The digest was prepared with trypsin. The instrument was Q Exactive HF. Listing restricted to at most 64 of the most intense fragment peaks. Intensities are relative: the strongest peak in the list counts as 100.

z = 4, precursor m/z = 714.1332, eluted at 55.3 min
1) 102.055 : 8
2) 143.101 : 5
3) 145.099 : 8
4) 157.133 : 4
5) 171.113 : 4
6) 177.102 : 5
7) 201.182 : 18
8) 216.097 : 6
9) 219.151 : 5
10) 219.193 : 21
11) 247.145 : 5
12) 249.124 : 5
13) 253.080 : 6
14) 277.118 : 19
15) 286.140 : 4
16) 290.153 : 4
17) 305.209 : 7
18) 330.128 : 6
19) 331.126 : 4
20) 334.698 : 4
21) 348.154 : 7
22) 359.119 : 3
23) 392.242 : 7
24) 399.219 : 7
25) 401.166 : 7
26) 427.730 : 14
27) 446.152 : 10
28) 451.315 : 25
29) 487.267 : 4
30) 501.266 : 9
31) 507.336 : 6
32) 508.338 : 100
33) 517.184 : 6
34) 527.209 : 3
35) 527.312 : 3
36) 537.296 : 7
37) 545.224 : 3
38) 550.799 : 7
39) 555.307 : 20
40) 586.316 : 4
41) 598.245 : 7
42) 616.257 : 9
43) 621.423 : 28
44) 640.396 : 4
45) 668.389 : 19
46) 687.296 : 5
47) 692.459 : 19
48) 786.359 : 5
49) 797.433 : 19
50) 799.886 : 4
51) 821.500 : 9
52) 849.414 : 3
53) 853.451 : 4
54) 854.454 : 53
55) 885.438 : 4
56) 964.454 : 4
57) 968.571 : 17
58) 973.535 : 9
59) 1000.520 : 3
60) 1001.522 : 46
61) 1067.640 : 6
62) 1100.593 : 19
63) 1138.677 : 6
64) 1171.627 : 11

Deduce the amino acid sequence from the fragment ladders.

For the precursor at m/z 714.1332 in charge state 4+, the neutral mass is 2852.504 Da.

y-ion ladder, read starting at the C-terminus, from H2O plus a proton (19.018):
y1 451.315: +432.297 = K(+304.21)
y2 508.338: +57.023 = G
y3 621.423: +113.085 = L/I
y4 692.459: +71.036 = A
y5 821.500: +129.041 = E
y6 968.571: +147.071 = F
y7 1067.640: +99.069 = V
y8 1138.677: +71.037 = A
Final y -> MH+: 1714.83 = a stretch of undetermined residues

We read the b series from the N-terminus, starting from a proton (1.007):
b1 392.242: +391.235 = S with the terminal +304.21
b2 555.307: +163.065 = Y
b3 668.389: +113.082 = L/I
b4 797.433: +129.044 = E
b5 854.454: +57.021 = G
b6 1001.522: +147.068 = F
b7 1100.593: +99.071 = V
b8 1171.627: +71.034 = A

Between the cleavages of b 1171.627 and y 1138.677, by the precursor mass: 544.21 = a stretch of undetermined residues

So far the sequence reads (itraq8)-SYLEGFVA(544.21 Da)AVFEALGK(itraq8), with masses in place of the unread parts. I and L are not distinguished.

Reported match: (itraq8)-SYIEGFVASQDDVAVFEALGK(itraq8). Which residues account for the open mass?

Gap 544.21 -> SQDDV (544.213)
Its calculated mass is 2852.506 Da, and the precursor gives 2852.504.

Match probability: 99%
Peak annotations: {"y1": 451.315, "y2": 508.338, "y3": 621.423, "y4": 692.459, "y5": 821.500, "y6": 968.571, "y7": 1067.640, "y8": 1138.677, "b1": 392.242, "b2": 555.307, "b3": 668.389, "b4": 797.433, "b5": 854.454, "b6": 1001.522, "b7": 1100.593, "b8": 1171.627, "b2-H2O": 537.296, "a2": 527.312, "a3": 640.396, "internal-VA": 171.113, "internal-SQ": 216.097, "internal-FV": 247.145, "internal-FE-CO": 249.124, "internal-FE": 277.118, "internal-DVA": 286.140, "internal-DDV": 330.128, "internal-SQD": 331.126, "internal-FEA": 348.154, "internal-QDD": 359.119, "internal-DDVA": 401.166, "internal-SQDD": 446.152, "immonium E": 102.055, "tag ion": 305.209}